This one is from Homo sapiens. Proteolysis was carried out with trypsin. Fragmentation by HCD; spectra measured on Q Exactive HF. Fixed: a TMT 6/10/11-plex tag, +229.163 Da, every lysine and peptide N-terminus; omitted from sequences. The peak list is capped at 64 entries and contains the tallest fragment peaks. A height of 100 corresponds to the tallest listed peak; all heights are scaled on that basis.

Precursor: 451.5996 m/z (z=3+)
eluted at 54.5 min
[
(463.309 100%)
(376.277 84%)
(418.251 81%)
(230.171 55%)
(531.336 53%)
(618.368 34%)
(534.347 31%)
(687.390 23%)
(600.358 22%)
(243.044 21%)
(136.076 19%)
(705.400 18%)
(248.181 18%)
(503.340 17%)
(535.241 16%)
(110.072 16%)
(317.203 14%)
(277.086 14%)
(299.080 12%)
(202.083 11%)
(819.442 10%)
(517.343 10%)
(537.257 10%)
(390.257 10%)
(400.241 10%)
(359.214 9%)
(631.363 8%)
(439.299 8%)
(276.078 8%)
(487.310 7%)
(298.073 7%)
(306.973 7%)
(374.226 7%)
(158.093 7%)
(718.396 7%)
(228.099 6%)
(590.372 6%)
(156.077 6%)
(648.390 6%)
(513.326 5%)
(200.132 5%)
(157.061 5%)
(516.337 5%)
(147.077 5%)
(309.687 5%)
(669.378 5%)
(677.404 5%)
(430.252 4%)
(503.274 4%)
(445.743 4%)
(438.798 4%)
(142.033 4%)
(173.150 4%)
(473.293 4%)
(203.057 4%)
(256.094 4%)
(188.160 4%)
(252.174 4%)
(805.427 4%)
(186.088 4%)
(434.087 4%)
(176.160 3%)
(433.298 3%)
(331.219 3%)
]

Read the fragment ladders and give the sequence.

Charge 3+ and m/z 451.5996 put the neutral mass of the precursor at 1351.777 Da.

The y ions, taken from the C-terminus, build up from water plus a proton (19.018):
y1 376.277: +357.259 = K(+229.16)
y2 463.309: +87.032 = S
y3 534.347: +71.038 = A
y4 648.390: +114.043 = N
From: last y ion; to: whole peptide (MH+); difference: 704.39 = a gap of unknown composition

b ladder from the N-terminus, baseline proton = 1.007:
b1 317.203: +316.196 = S with the terminal +229.16
b2 418.251: +101.048 = T
b3 531.336: +113.085 = L/I
b4 618.368: +87.032 = S
b5 705.400: +87.032 = S
b6 819.442: +114.042 = N
Subtracting water and the last b ion from MH+: 515.33 = a gap of unknown composition

matched_peptide = STISSNASK; calculated_mass = 1351.771 Da. Note that the steps do not separate L from I.

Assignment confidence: 99%
Marked peaks: {"158.093": "int(NA-CO)", "186.088": "int(NA)", "202.083": "int(SN)", "230.171": "tag ion", "317.203": "b1+", "359.214": "y5-H2O++", "376.277": "y1+", "390.257": "a2+", "400.241": "b2-H2O+", "418.251": "b2+", "463.309": "y2+", "503.340": "a3+", "513.326": "b3-H2O+", "516.337": "y3-H2O+", "531.336": "b3+", "534.347": "y3+", "590.372": "a4+", "600.358": "b4-H2O+", "618.368": "b4+", "631.363": "y4-NH3+", "648.390": "y4+", "677.404": "a5+", "687.390": "b5-H2O+", "705.400": "b5+", "718.396": "y5-NH3+", "805.427": "y6-NH3+", "819.442": "b6+"}